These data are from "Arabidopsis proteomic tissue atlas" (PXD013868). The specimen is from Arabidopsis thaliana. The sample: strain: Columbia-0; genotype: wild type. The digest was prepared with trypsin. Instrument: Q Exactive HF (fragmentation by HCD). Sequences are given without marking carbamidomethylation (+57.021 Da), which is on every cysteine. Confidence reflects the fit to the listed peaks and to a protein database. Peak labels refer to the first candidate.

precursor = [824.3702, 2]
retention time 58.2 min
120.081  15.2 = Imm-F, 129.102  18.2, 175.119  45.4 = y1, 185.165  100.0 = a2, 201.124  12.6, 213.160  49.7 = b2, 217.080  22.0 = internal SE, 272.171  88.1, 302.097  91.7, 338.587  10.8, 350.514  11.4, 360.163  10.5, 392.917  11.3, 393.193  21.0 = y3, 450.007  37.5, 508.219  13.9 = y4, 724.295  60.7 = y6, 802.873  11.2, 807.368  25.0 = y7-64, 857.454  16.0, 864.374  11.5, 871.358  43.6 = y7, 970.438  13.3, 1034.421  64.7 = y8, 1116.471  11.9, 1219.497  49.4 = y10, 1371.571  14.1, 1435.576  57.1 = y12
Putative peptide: LVSEGQYFSEDAM[Oxidation]R, 0.99
Modifications: oxidation on M13
Theoretical neutral mass: 1646.7246 Da
Mass error: +0.7 ppm
Share of listed intensity explained: 61%
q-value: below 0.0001
Order not fixed by the main ion series: L1-V2, S3-E4, G5-Q6, S9-E10, A12-M13